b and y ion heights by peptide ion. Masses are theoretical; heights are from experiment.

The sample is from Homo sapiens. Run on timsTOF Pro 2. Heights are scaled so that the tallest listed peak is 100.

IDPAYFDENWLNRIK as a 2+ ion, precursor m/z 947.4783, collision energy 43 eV
397.208, 90 = b4 | 530.341, 70 = y4 | 643.425, 100 = y5 | 951.409, 95 = b8
1072.590, 77 = y8 | 1187.617, 63 = y9 | 1334.685, 11 = y10 | 1497.749, 49 = y11
1568.786, 32 = y12

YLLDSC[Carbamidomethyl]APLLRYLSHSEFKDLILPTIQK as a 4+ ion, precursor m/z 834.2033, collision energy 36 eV
275.171, 45 = y2 | 277.155, 61 = b2 | 390.239, 72 = b3 | 489.303, 50 = y4
505.266, 68 = b4 | 586.356, 50 = y5 | 592.298, 38 = b5 | 651.847, 91 = b11^2
699.440, 77 = y6 | 752.328, 37 = b6 | 789.921, 58 = b13^2 | 812.524, 100 = y7
833.437, 84 = b14^2 | 834.970, 82 = y14^2 | 925.608, 54 = y8 | 945.483, 41 = b16^2
1010.004, 51 = b17^2 | 1040.635, 29 = y9 | 1146.586, 33 = b10 | 1168.730, 56 = y10
1374.725, 29 = b23^2

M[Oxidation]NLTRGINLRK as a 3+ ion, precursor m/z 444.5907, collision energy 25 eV
303.214, 24 = y2 | 316.663, 48 = b5^2 | 375.170, 13 = b3 | 416.298, 30 = y3
428.777, 69 = y7^2 | 479.301, 71 = y8^2 | 530.341, 41 = y4 | 535.843, 100 = y9^2
592.865, 65 = y10^2 | 593.330, 12 = b10^2 | 643.425, 39 = y5 | 700.446, 4 = y6

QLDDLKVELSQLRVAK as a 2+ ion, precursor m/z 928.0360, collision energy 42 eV
472.204, 81 = b4 | 585.288, 84 = b5 | 914.578, 100 = y8 | 941.494, 55 = b8
1043.621, 37 = y9 | 1054.578, 51 = b9 | 1142.689, 35 = y10 | 1270.784, 52 = y11
1383.868, 20 = y12

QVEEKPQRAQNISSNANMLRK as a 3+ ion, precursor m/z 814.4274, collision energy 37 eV
661.381, 37 = y5 | 711.367, 50 = b6 | 846.461, 36 = y7 | 978.531, 83 = y17^2
1020.526, 38 = y9 | 1043.053, 100 = y18^2 | 1133.609, 50 = y10

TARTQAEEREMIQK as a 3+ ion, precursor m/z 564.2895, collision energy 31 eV
402.723, 82 = y6^2 | 430.241, 73 = b4 | 444.215, 100 = b8^2 | 558.299, 89 = b5
567.285, 83 = y9^2 | 629.337, 55 = b6 | 652.307, 95 = b11^2 | 758.379, 98 = b7
804.440, 69 = y6 | 887.422, 70 = b8 | 933.482, 34 = y7

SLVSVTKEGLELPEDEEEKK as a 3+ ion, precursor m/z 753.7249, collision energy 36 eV
201.123, 24 = b2 | 275.208, 15 = y2 | 300.192, 27 = b3 | 387.224, 6 = b4
389.185, 31 = y6^2 | 451.253, 39 = b9^2 | 486.292, 28 = b5 | 502.233, 100 = y8^2
533.293, 28 = y4 | 558.775, 45 = y9^2 | 572.316, 15 = b11^2 | 587.340, 13 = b6
623.296, 30 = y10^2 | 628.858, 13 = b12^2 | 662.336, 34 = y5 | 679.838, 27 = y11^2
708.349, 23 = y12^2 | 715.435, 23 = b7 | 741.906, 32 = b14^2 | 777.362, 18 = y6
836.917, 19 = y14^2 | 844.477, 18 = b8 | 887.441, 22 = y15^2 | 901.499, 26 = b9
906.405, 26 = y7 | 928.462, 32 = b17^2 | 936.975, 25 = y16^2 | 980.492, 19 = y17^2
1003.458, 92 = y8 | 1014.583, 15 = b10 | 1030.026, 76 = y18^2 | 1086.568, 19 = y19^2
1116.542, 15 = y9 | 1143.626, 25 = b11 | 1245.584, 22 = y10 | 1256.710, 17 = b12
1358.669, 12 = y11 | 1415.690, 11 = y12

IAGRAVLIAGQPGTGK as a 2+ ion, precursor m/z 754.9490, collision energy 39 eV
305.182, 9 = y3 | 362.203, 38 = y4 | 398.251, 14 = b4 | 459.256, 100 = y5
469.288, 41 = b5 | 568.357, 47 = b6 | 587.315, 18 = y6 | 644.336, 20 = y7
681.441, 32 = b7 | 715.373, 61 = y8 | 794.525, 59 = b8 | 828.457, 19 = y9
865.562, 58 = b9 | 922.583, 16 = b10 | 941.541, 24 = y10 | 1050.642, 77 = b11
1111.647, 10 = y12 | 1204.716, 26 = b13 | 1305.764, 9 = b14 | 1362.785, 18 = b15

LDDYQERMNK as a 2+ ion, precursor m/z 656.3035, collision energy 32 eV
344.145, 100 = b3 | 548.297, 71 = y4 | 677.340, 72 = y5 | 805.398, 63 = y6
920.411, 75 = b7 | 968.462, 35 = y7 | 1051.451, 71 = b8 | 1083.489, 56 = y8
1165.494, 47 = b9 | 1198.516, 40 = y9

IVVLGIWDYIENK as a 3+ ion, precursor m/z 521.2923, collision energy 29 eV
261.156, 50 = y2 | 503.282, 54 = y4 | 666.346, 61 = y5 | 675.359, 80 = y11^2
724.893, 83 = y12^2 | 896.524, 32 = b8 | 1059.587, 100 = b9

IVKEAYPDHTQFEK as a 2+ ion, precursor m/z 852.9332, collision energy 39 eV
276.155, 87 = y2 | 341.255, 57 = b3 | 423.224, 74 = y3 | 470.297, 52 = b4
541.334, 44 = b5 | 551.282, 100 = y4 | 652.330, 45 = y5 | 704.398, 84 = b6
789.389, 84 = y6 | 801.451, 50 = b7 | 916.477, 48 = b8 | 1001.469, 68 = y8
1053.536, 41 = b9 | 1164.532, 66 = y9 | 1235.569, 44 = y10 | 1364.612, 17 = y11
1429.711, 49 = b12

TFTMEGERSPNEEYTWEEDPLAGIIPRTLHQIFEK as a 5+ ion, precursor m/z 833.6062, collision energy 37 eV
249.123, 44 = b2 | 350.171, 67 = b3 | 476.713, 50 = b8^2 | 520.229, 48 = b9^2
536.308, 45 = y4 | 610.254, 52 = b5 | 690.298, 49 = b12^2 | 754.820, 65 = b13^2
776.454, 58 = y13^2 | 811.972, 100 = y14^2 | 868.515, 51 = y15^2 | 886.875, 33 = b15^2
917.041, 32 = y16^2 | 974.554, 33 = y17^2 | 1039.076, 69 = y18^2 | 1039.451, 23 = b9
1103.597, 61 = y19^2 | 1108.958, 35 = b18^2 | 1166.471, 38 = b19^2 | 1196.637, 29 = y20^2
1247.160, 41 = y21^2 | 1268.711, 18 = y10 | 1671.696, 10 = b14

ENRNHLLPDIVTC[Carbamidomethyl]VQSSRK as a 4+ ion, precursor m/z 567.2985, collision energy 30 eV
303.214, 20 = y2 | 326.152, 46 = b5^2 | 352.706, 65 = y6^2 | 382.694, 96 = b6^2
390.246, 27 = y3 | 400.194, 12 = b3 | 432.721, 28 = y7^2 | 439.236, 30 = b7^2
477.278, 44 = y4 | 483.245, 31 = y8^2 | 487.762, 22 = b8^2 | 514.237, 28 = b4
532.779, 8 = y9^2 | 545.275, 47 = b9^2 | 589.322, 56 = y10^2 | 601.817, 55 = b10^2
605.337, 100 = y5 | 646.835, 13 = y11^2 | 651.296, 89 = b5 | 651.352, 27 = b11^2
695.361, 65 = y12^2 | 701.875, 21 = b12^2 | 704.405, 50 = y6 | 751.903, 20 = y13^2
764.380, 43 = b6 | 781.891, 11 = b13^2 | 831.425, 20 = b14^2 | 864.436, 30 = y7
877.464, 40 = b7 | 895.454, 2 = b15^2 | 965.483, 24 = y8 | 1064.552, 18 = y9
1089.544, 10 = b9 | 1177.636, 12 = y10 | 1202.628, 9 = b10 | 1292.663, 8 = y11
1301.696, 6 = b11